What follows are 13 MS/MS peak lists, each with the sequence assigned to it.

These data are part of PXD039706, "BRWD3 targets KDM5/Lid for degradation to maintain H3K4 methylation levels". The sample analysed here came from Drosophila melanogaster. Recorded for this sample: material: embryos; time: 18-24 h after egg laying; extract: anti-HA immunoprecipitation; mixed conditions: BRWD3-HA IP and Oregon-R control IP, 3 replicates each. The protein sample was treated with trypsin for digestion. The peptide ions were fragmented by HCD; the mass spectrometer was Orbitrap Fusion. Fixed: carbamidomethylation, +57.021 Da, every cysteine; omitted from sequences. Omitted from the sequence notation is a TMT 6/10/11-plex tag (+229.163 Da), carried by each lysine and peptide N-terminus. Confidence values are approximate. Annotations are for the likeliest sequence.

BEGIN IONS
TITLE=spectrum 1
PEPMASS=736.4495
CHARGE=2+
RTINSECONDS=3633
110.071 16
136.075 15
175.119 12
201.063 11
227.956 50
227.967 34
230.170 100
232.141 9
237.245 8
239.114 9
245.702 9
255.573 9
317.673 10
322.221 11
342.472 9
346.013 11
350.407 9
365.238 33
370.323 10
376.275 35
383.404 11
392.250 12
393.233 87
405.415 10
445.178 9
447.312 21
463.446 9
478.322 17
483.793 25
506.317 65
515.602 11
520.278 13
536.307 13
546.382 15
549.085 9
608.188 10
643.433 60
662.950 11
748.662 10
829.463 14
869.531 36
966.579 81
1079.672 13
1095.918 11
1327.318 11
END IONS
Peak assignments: 376.275 is y1 +K, 447.312 is y2 +A, 546.382 is y3 +V, 643.433 is y4 +P, 322.221 is y4^2, 869.531 is y6 +PE, 966.579 is y7 +P, 483.793 is y7^2, 1079.672 is y8 +L, 393.233 is b1 +Y, 506.317 is b2 +L, 829.463 is b5 +PPE, 365.238 is a1, 478.322 is a2, 520.278 is internal-PPEPV, 136.075 is Y immonium, 230.170 is cleaved tag
Candidate: YLPPEPVAK, 99%
Mods: only the fixed ones
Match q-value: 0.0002
Protein's organism: Drosophila melanogaster
Neutral mass: 1470.884 Da

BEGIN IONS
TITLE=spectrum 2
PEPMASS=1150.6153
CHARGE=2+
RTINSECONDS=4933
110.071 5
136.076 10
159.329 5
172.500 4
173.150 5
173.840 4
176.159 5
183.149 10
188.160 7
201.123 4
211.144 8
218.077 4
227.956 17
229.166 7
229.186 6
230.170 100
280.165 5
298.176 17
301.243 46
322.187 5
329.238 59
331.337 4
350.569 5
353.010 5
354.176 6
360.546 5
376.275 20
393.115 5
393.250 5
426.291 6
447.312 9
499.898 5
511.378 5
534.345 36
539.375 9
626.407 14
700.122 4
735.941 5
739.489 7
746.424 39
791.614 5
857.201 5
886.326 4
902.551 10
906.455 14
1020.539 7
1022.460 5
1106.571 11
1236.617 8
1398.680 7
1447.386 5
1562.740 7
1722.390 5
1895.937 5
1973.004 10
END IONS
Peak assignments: 376.275 is y1 +K, 447.312 is y2 +A, 534.345 is y3 +S, 746.424 is y5 +PD, 906.455 is y6 +C, 1106.571 is y8 +SL, 1398.680 is y10 +YE, 329.238 is b1 +V, 426.291 is b2 +P, 539.375 is b3 +I, 626.407 is b4 +S, 739.489 is b5 +I, 902.551 is b6 +Y, 301.243 is a1, 511.378 is a3, 183.149 is internal-PI-CO, 201.123 is internal-IS, 211.144 is internal-PI, 280.165 is internal-PIS-H2O, 298.176 is internal-PIS, 136.076 is Y immonium, 230.170 is cleaved tag
Candidate: VPISIYYESLCPDSAK, 99%
Mods: only the fixed ones
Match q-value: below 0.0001
Protein's organism: Drosophila melanogaster
Neutral mass: 2299.216 Da

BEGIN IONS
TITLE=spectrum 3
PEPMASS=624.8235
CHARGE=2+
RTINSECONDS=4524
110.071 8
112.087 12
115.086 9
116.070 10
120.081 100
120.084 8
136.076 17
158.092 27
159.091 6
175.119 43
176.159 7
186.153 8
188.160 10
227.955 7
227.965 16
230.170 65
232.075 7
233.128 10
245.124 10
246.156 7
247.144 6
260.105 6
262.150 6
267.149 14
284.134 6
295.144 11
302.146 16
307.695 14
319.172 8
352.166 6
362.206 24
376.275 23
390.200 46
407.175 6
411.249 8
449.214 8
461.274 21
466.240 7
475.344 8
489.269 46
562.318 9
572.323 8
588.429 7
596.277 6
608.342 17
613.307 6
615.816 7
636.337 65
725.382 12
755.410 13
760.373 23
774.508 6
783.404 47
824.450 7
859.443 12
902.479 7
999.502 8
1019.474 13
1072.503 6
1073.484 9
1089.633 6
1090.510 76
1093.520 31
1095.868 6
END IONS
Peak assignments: 175.119 is y1 +R, 262.150 is y2 +S, 319.172 is y3 +G, 466.240 is y4 +F, 613.307 is y5 +F, 760.373 is y6 +F, 859.443 is y7 +V, 390.200 is b1 +C, 489.269 is b2 +V, 636.337 is b3 +F, 783.404 is b4 +F, 158.092 is y1-NH3, 245.124 is y2-NH3, 302.146 is y3-NH3, 449.214 is y4-NH3, 596.277 is y5-NH3, 362.206 is a1, 461.274 is a2, 608.342 is a3, 755.410 is a4, 615.816 is p-H2O^2, 247.144 is internal-VF, 267.149 is internal-FF-CO, 295.144 is internal-FF, 352.166 is internal-FFG, 112.087 is R-NH3 immonium, 120.081 is F immonium, 230.170 is cleaved tag
Candidate: CVFFFGSR, 99%
Mods: only the fixed ones
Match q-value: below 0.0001
Protein's organism: Drosophila melanogaster
Neutral mass: 1247.632 Da

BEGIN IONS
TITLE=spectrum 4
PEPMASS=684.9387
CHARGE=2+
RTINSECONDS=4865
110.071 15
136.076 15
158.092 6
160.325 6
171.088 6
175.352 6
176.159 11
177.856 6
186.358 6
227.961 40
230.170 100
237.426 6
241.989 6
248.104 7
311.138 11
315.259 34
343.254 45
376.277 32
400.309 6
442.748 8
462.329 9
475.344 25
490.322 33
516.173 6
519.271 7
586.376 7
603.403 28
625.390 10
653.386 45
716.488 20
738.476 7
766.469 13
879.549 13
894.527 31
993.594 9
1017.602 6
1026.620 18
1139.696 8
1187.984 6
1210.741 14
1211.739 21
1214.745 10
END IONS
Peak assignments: 376.277 is y1 +K, 475.344 is y2 +V, 603.403 is y3 +Q, 716.488 is y4 +L, 879.549 is y5 +Y, 1026.620 is y6 +F, 343.254 is b1 +L, 490.322 is b2 +F, 653.386 is b3 +Y, 766.469 is b4 +L, 894.527 is b5 +Q, 993.594 is b6 +V, 586.376 is y3-NH3, 315.259 is a1, 462.329 is a2, 625.390 is a3, 738.476 is a4, 311.138 is internal-FY, 136.076 is Y immonium, 230.170 is cleaved tag
Candidate: LFYLQVK, 99%
Mods: only the fixed ones
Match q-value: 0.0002
Neutral mass: 1367.863 Da

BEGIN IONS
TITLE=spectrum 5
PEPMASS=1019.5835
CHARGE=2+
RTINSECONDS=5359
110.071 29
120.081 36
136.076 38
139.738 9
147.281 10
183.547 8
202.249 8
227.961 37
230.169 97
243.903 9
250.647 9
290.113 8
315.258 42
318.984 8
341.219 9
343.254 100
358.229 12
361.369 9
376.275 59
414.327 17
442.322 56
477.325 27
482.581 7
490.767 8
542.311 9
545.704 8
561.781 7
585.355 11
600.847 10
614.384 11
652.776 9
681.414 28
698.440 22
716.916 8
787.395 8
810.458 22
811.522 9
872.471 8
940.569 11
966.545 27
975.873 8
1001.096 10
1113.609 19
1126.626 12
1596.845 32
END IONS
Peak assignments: 376.275 is y1 +K, 477.325 is y2 +T, 681.414 is y4 +GF, 810.458 is y5 +E, 966.545 is y7 +GV, 1113.609 is y8 +F, 1596.845 is y13, 343.254 is b1 +L, 442.322 is b2 +V, 315.258 is a1, 414.327 is a2, 120.081 is F immonium, 230.169 is cleaved tag
Candidate: LVPTGLDFGVEGFTK, 99%
Mods: only the fixed ones
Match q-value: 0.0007
Protein's organism: Drosophila melanogaster
Neutral mass: 2037.152 Da

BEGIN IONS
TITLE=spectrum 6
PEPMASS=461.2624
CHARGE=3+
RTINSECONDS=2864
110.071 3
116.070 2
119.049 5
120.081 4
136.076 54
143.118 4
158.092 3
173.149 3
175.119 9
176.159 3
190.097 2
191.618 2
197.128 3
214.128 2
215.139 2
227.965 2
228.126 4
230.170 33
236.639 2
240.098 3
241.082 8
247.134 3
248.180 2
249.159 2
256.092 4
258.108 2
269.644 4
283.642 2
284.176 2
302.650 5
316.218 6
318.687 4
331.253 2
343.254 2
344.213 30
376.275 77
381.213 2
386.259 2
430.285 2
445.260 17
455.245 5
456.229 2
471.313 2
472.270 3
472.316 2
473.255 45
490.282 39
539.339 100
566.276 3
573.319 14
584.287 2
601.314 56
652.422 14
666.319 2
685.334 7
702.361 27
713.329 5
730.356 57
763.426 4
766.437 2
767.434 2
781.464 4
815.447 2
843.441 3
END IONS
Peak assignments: 376.275 is y1 +K, 539.339 is y2 +Y, 652.422 is y3 +L, 781.464 is y4 +E, 344.213 is b1 +N, 473.255 is b2 +E, 601.314 is b3 +Q, 730.356 is b4 +E, 843.441 is b5 +L, 455.245 is b2-H2O, 456.229 is b2-NH3, 584.287 is b3-NH3, 713.329 is b4-NH3, 316.218 is a1, 445.260 is a2, 573.319 is a3, 702.361 is a4, 815.447 is a5, 240.098 is internal-EQ-H2O, 258.108 is internal-EQ, 136.076 is Y immonium, 230.170 is cleaved tag
Candidate: NEQELYK, 99%
Mods: only the fixed ones
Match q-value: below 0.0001
Protein's organism: Drosophila melanogaster
Neutral mass: 1380.765 Da

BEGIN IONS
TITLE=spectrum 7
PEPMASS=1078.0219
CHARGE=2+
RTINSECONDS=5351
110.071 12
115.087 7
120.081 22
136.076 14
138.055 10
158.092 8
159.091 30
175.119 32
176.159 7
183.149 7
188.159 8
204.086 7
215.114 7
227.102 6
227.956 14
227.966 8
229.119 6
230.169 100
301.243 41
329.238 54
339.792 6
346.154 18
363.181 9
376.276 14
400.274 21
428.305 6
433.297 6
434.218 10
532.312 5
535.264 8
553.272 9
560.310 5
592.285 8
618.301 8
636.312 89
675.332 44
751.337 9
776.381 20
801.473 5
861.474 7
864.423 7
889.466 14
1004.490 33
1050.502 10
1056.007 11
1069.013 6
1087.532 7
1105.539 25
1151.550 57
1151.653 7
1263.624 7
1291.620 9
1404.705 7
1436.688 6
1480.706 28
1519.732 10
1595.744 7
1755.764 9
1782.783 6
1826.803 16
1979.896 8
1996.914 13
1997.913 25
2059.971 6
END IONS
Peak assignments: 175.119 is y1 +R, 363.181 is y3 +MG, 434.218 is y4 +A, 535.264 is y5 +T, 636.312 is y6 +T, 751.337 is y7 +D, 864.423 is y8 +I, 1050.502 is y9 +W, 1151.550 is y10 +T, 1480.706 is y13 +TLD, 1595.744 is y14 +D, 1755.764 is y15 +C, 1826.803 is y16 +A, 329.238 is b1 +V, 400.274 is b2 +A, 560.310 is b3 +C, 675.332 is b4 +D, 776.381 is b5 +T, 889.466 is b6 +L, 1004.490 is b7 +D, 1105.539 is b8 +T, 1291.620 is b9 +W, 1404.705 is b10 +I, 1519.732 is b11 +D, 158.092 is y1-NH3, 215.114 is y2-NH3, 346.154 is y3-NH3, 618.301 is y6-H2O, 1087.532 is b8-H2O, 301.243 is a1, 532.312 is a3, 861.474 is a6, 1263.624 is a9, 1069.013 is p-H2O^2, 229.119 is internal-LD, 159.091 is W immonium, 230.169 is cleaved tag
Candidate: VACDTLDTWIDTTAMGR, 99%
Mods: only the fixed ones
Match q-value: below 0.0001
Protein's organism: Drosophila melanogaster
Neutral mass: 2154.029 Da

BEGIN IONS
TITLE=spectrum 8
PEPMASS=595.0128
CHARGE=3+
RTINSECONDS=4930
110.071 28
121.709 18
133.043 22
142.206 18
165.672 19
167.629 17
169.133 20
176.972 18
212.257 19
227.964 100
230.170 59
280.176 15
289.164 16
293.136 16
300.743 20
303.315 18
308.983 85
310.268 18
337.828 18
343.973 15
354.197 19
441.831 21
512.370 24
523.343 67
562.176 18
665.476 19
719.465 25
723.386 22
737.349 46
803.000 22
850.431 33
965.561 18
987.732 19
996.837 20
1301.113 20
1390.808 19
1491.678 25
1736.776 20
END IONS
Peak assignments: 523.343 is y2 +FK, 719.465 is y4 +PV, 737.349 is b4, 850.431 is b5 +I, 133.043 is C(cam) immonium, 230.170 is cleaved tag
Candidate: SPYCILTPVFK, 90%
Mods: only the fixed ones
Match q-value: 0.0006
Protein's organism: Drosophila melanogaster
Neutral mass: 1782.017 Da

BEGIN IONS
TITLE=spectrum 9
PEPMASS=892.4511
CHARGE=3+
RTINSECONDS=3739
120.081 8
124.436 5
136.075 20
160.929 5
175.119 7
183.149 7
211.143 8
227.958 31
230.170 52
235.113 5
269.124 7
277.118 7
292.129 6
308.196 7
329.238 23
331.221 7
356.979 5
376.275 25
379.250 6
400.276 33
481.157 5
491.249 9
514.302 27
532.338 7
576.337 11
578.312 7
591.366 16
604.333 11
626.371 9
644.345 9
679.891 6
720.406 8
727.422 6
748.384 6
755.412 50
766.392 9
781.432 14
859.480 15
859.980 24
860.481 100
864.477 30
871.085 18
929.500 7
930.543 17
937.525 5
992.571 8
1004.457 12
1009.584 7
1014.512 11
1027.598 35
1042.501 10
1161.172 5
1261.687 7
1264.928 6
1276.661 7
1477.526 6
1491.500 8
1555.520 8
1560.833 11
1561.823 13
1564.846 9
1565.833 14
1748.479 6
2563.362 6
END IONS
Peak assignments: 376.275 is y1 +K, 591.366 is y3 +TN, 720.406 is y4 +E, 930.543 is y6 +PL, 1027.598 is y7 +P, 514.302 is y7^2, 578.312 is b3 +GYQ, 766.392 is b5 +TS, 1042.501 is b7 +FE, 1009.584 is y7-H2O, 748.384 is b5-H2O, 1014.512 is a7, 308.196 is internal-PPL, 120.081 is F immonium, 136.075 is Y immonium, 230.170 is cleaved tag
Candidate: GYQTSFESNGGYQPPLETNK, 90%
Mods: only the fixed ones
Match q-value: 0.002
Protein's organism: Drosophila melanogaster
Neutral mass: 2674.331 Da

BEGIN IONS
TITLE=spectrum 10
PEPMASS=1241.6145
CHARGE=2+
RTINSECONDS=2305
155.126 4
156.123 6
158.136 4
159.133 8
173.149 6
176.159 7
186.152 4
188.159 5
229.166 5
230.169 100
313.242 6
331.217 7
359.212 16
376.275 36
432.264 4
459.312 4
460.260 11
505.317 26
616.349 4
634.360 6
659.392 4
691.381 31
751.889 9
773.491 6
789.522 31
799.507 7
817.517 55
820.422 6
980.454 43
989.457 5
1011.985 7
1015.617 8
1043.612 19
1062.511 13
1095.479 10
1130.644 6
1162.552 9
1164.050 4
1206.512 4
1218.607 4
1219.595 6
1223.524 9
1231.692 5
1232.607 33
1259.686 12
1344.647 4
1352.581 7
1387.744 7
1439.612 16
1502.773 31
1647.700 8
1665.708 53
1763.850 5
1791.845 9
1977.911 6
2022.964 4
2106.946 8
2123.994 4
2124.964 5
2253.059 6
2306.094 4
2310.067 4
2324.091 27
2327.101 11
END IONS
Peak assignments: 376.275 is y1 +K, 505.317 is y2 +E, 634.360 is y3 +E, 691.381 is y4 +G, 820.422 is y5 +E, 980.454 is y6 +C, 1095.479 is y7 +D, 1352.581 is y9 +EQ, 1439.612 is y10 +S, 1665.708 is y12 +PE, 2022.964 is y13 +K, 1011.985 is y13^2, 2123.994 is y14 +T, 1062.511 is y14^2, 359.212 is b1 +E, 460.260 is b2 +T, 817.517 is b3 +K, 1043.612 is b5 +PE, 1130.644 is b6 +S, 1259.686 is b7 +E, 1387.744 is b8 +Q, 1502.773 is b9 +D, 751.889 is b9^2, 1791.845 is b11 +CE, 1977.911 is b13 +GE, 989.457 is b13^2, 2106.946 is b14 +E, 616.349 is y3-H2O, 1206.512 is y8-NH3, 1647.700 is y12-H2O, 799.507 is b3-H2O, 331.217 is a1, 432.264 is a2, 789.522 is a3, 1015.617 is a5, 1231.692 is a7, 1763.850 is a11, 1232.607 is p-H2O^2, 459.312 is internal-TK, 230.169 is cleaved tag
Candidate: ETKPESEQDCEGEEK, 99%
Mods: only the fixed ones
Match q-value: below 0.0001
Neutral mass: 2481.214 Da

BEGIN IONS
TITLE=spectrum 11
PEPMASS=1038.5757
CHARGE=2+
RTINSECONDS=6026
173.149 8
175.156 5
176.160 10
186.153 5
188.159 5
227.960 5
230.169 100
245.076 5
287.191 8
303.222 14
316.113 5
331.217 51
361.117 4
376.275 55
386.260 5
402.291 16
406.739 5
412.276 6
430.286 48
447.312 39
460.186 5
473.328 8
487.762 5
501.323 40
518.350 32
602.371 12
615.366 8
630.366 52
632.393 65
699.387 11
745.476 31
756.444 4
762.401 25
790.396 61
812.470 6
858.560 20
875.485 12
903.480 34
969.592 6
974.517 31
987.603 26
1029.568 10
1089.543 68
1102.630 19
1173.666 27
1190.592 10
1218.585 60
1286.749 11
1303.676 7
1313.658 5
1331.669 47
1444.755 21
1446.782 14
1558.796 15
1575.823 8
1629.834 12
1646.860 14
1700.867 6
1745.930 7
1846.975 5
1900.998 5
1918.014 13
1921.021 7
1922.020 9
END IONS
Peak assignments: 376.275 is y1 +K, 447.312 is y2 +A, 518.350 is y3 +A, 632.393 is y4 +N, 745.476 is y5 +I, 858.560 is y6 +L, 987.603 is y7 +E, 1102.630 is y8 +D, 1173.666 is y9 +A, 1286.749 is y10 +L, 1446.782 is y11 +C, 1575.823 is y12 +E, 1646.860 is y13 +A, 1745.930 is y14 +V, 331.217 is b1 +T, 430.286 is b2 +V, 501.323 is b3 +A, 630.366 is b4 +E, 790.396 is b5 +C, 903.480 is b6 +L, 974.517 is b7 +A, 1089.543 is b8 +D, 1218.585 is b9 +E, 1331.669 is b10 +L, 1444.755 is b11 +I, 1558.796 is b12 +N, 1629.834 is b13 +A, 1700.867 is b14 +A, 615.366 is y4-NH3, 969.592 is y7-H2O, 412.276 is b2-H2O, 1313.658 is b10-H2O, 303.222 is a1, 402.291 is a2, 473.328 is a3, 602.371 is a4, 762.401 is a5, 875.485 is a6, 1190.592 is a9, 1303.676 is a10, 1029.568 is p-H2O^2, 245.076 is internal-DE, 316.113 is internal-ADE, 361.117 is internal-AEC, 460.186 is internal-VAEC, 230.169 is cleaved tag
Candidate: TVAECLADELINAAK, 99%
Mods: only the fixed ones
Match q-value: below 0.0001
Protein's organism: Drosophila melanogaster
Neutral mass: 2075.137 Da

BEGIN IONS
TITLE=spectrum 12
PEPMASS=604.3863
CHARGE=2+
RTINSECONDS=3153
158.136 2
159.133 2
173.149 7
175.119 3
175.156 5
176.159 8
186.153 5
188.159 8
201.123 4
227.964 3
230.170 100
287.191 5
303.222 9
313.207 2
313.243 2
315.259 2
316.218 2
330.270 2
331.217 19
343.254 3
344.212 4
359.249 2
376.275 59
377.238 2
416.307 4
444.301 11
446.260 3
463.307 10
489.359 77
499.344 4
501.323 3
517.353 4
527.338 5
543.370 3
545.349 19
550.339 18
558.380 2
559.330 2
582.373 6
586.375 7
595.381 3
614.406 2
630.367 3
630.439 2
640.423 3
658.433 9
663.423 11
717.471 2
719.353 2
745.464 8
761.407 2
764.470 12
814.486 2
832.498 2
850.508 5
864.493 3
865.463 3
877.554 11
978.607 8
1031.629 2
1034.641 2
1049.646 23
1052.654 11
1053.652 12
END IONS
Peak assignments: 376.275 is y1 +K, 463.307 is y2 +S, 550.339 is y3 +S, 663.423 is y4 +L, 764.470 is y5 +T, 877.554 is y6 +L, 331.217 is b1 +T, 444.301 is b2 +L, 545.349 is b3 +T, 658.433 is b4 +L, 745.464 is b5 +S, 832.498 is b6 +S, 359.249 is y1-NH3, 527.338 is b3-H2O, 640.423 is b4-H2O, 814.486 is b6-H2O, 303.222 is a1, 416.307 is a2, 517.353 is a3, 630.439 is a4, 717.471 is a5, 595.381 is p-H2O^2, 230.170 is cleaved tag
Candidate: TLTLSSK, 99%
Mods: only the fixed ones
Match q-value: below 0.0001
Protein's organism: Drosophila melanogaster
Neutral mass: 1206.758 Da

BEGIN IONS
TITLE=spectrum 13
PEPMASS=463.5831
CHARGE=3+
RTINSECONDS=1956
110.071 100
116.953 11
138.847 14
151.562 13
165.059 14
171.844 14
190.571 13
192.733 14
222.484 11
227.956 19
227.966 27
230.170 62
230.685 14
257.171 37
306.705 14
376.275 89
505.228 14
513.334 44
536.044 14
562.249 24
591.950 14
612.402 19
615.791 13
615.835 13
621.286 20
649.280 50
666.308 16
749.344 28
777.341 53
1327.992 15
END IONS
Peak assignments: 376.275 is y1 +K, 513.334 is y2 +H, 257.171 is y2^2, 612.402 is y3 +V, 306.705 is y3^2, 505.228 is b2 +DC, 562.249 is b3 +G, 649.280 is b4 +S, 777.341 is b5 +Q, 621.286 is a4, 749.344 is a5, 110.071 is H immonium, 230.170 is cleaved tag
Candidate: DCGSQVHK, 99%
Mods: only the fixed ones
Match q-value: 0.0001
Protein's organism: Drosophila melanogaster
Neutral mass: 1387.727 Da